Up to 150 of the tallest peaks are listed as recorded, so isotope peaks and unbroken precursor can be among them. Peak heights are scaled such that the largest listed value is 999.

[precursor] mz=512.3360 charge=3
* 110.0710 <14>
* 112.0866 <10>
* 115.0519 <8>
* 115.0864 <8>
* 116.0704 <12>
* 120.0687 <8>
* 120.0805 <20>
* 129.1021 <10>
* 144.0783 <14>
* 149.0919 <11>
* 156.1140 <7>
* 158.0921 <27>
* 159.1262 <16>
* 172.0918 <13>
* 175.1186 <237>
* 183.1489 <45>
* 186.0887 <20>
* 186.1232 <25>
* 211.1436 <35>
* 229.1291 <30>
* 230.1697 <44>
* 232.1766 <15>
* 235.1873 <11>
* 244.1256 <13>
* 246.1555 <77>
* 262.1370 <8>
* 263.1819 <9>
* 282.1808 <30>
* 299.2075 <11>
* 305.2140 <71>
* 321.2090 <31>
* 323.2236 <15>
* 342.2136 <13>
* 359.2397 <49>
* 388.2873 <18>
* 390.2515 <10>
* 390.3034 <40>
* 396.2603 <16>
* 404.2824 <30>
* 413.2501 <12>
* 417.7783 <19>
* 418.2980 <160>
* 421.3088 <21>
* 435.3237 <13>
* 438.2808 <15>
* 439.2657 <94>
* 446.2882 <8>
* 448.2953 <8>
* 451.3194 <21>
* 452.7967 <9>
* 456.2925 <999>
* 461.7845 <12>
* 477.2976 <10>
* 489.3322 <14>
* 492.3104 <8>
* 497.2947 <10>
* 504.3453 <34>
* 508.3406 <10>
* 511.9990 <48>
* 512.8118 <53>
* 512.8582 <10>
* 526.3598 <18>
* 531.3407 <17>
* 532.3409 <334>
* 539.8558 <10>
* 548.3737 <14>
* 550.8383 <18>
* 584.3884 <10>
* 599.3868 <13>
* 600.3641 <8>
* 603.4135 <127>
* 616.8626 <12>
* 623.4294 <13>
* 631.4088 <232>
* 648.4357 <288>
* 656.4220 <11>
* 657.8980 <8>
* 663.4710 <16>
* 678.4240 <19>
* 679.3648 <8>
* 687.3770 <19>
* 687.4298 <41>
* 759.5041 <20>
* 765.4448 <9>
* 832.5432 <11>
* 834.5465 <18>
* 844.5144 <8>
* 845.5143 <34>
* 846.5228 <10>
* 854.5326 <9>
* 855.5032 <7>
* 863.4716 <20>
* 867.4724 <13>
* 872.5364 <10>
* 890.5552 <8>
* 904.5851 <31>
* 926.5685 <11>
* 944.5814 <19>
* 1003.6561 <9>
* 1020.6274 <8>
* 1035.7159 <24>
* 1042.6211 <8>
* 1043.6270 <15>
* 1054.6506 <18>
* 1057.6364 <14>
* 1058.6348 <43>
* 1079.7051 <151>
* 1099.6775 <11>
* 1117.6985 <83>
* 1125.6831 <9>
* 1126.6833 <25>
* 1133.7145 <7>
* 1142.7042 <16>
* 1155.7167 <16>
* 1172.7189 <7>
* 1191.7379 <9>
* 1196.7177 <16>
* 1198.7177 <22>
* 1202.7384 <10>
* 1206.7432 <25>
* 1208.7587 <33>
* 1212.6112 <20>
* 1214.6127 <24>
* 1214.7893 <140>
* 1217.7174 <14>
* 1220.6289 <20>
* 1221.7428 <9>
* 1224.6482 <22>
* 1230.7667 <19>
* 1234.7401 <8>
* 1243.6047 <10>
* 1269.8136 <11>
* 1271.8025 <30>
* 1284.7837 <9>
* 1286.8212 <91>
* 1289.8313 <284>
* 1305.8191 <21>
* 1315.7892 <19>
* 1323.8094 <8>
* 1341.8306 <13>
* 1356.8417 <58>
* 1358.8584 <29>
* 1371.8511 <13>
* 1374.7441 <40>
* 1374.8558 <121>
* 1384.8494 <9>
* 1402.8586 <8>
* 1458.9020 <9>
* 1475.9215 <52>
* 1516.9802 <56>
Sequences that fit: unknown

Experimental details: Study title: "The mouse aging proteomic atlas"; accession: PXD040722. The sample was obtained from Mus musculus. Enzyme used for proteolysis: trypsin. These spectra were measured on Orbitrap Fusion Lumos.